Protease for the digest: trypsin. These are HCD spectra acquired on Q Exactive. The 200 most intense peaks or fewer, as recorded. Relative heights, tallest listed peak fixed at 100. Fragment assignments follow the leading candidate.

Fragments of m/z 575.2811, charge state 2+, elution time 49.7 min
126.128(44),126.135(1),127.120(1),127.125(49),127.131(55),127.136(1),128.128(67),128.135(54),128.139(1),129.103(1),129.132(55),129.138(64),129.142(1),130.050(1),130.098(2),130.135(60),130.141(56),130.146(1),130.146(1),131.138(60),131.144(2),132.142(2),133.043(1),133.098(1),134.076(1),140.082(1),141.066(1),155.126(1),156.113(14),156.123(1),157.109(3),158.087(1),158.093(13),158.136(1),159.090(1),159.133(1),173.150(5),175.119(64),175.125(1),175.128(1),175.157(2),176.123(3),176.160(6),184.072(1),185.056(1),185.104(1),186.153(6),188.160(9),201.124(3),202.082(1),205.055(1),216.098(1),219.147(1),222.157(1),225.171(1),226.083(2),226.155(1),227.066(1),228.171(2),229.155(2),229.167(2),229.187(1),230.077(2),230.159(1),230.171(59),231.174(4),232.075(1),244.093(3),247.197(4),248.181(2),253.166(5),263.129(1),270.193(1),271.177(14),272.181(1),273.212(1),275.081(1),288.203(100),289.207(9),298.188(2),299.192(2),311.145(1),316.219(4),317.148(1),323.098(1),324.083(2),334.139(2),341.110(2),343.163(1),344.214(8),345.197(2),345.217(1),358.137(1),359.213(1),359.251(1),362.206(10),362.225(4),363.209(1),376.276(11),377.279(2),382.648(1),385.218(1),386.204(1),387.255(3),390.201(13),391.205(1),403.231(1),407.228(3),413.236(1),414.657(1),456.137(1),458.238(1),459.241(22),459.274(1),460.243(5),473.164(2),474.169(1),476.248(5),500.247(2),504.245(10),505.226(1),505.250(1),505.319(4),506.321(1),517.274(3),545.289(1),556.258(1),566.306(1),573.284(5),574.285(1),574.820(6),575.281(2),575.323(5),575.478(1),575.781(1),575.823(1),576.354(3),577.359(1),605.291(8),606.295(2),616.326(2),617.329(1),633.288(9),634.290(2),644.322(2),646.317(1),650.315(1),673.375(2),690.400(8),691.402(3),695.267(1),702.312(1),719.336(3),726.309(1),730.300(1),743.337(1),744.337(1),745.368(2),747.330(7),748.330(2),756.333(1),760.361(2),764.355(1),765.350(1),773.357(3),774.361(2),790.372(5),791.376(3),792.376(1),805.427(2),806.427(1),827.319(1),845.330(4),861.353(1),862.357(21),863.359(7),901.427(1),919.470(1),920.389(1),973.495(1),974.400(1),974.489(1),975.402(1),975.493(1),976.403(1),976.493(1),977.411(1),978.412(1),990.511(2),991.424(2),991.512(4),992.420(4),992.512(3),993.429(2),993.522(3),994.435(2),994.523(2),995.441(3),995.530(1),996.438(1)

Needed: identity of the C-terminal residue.
It is arginine (R).

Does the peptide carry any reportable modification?
Yes, it has a TMT 6/10/11-plex tag on the N-terminus and carbamidomethylation on C1.

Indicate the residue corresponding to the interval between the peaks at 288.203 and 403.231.
The match is aspartate (D): gap 115.028, residue mass 115.027.

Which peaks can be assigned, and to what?
175.12 y1 | 288.20 y2 | 403.23 y3 | 517.27 y4 | 646.32 y5 | 760.36 y6 | 390.20 b1 | 504.25 b2 | 633.29 b3 | 747.33 b4 | 862.36 b5 | 157.11 y1-H2O | 158.09 y1-NH3 | 270.19 y2-H2O | 271.18 y2-NH3 | 385.22 y3-H2O | 386.20 y3-NH3 | 500.25 y4-NH3 | 743.34 y6-NH3 | 730.30 b4-NH3 | 845.33 b5-NH3 | 362.21 a1 | 476.25 a2 | 605.29 a3 | 719.34 a4 | 575.28 precursor(2+) | 202.08 int ND-CO | 216.10 int NE-CO | 226.08 int NE-H2O | 230.08 int ND | 244.09 int NE | 343.16 int NDI | 358.14 int NEN | 473.16 int NEND | 133.04 C(cam) immonium | 230.17 tag ion | 126.13 reporter ion | 126.14 reporter ion | 127.12 reporter ion | 127.13 reporter ion | 127.13 reporter ion | 127.14 reporter ion | 128.13 reporter ion | 128.14 reporter ion | 128.14 reporter ion | 129.13 reporter ion | 129.14 reporter ion | 129.14 reporter ion | 130.14 reporter ion | 130.14 reporter ion | 130.15 reporter ion | 130.15 reporter ion | 131.14 reporter ion | 131.14 reporter ion | 132.14 reporter ion iso1 | 231.17 tag ion iso1 | 272.18 y2-NH3 iso1 | 289.21 y2 iso1 | 363.21 a1 iso1 | 391.21 b1 iso1 | 474.17 int NEND iso1 | 505.25 b2 iso1 | 575.78 precursor(2+) iso1 | 606.30 a3 iso1 | 634.29 b3 iso1 | 744.34 y6-NH3 iso1 | 748.33 b4 iso1 | 863.36 b5 iso1

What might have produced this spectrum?
  [+229.1629]-C[+57.0215]NENDIR 99%

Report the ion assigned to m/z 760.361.
It is y6 at m/z 760.361: the last 6 residues (NENDIR), charge 1+.

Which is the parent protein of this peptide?
CUGBP Elav-like family member 2 (Celf2, Q9Z0H4), residues 143 to 149.

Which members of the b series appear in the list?
b1, b2, b3, b4 and b5.

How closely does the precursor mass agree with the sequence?
Theoretical m/z 575.2796; mass error +2.6 ppm.